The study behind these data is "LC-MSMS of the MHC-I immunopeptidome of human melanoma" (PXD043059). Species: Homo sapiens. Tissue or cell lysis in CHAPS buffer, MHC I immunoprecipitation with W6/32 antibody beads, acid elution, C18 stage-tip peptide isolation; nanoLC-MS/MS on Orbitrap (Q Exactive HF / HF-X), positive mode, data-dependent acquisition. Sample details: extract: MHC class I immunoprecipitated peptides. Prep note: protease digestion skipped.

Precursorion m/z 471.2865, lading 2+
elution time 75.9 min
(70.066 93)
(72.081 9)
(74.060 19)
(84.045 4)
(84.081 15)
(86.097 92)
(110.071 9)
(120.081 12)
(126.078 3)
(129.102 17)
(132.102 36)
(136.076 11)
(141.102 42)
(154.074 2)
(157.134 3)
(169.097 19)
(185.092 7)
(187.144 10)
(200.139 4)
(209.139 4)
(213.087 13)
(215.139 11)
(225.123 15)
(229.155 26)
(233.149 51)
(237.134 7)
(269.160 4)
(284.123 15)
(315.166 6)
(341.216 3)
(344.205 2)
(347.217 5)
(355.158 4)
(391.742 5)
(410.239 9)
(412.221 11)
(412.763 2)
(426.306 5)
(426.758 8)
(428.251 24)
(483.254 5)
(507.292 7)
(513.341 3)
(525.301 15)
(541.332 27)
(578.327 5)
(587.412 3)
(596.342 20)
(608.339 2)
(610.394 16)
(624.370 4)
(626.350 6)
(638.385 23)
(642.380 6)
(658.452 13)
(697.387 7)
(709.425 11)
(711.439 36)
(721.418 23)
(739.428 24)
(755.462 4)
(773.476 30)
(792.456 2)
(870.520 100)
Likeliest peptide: APDAKLITL, 99%
Modifications: none | Molecular formula: C43H76N10O13 | Calculated mass: 940.5593 Da | Precursor mass error: -0.9 ppm | Intensity explained: 68% | Bond coverage: 8 of 8 | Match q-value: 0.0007
Annotation: imm P 70.066; imm T 74.060; imm K-NH3 84.081; imm L/I 86.097; y1 132.102; a2 141.102; b2 169.097; internal-PD-CO 185.092; internal-AK 200.139; internal-PD 213.087; y2-H2O 215.139; y2 233.149; b3 284.123; internal-DAK 315.166; b4 355.158; internal-PDAK 412.221; internal-AKLI 426.306; y8-H2O++ 426.758; internal-DAKL 428.251; b5 483.254; internal-PDAKL 525.301; b6-H2O 578.327; y5 587.412; b6 596.342; internal-PDAKLI 638.385; y6 658.452; b7 709.425; y7-H2O 755.462; y7 773.476; b8-H2O 792.456; y8 870.520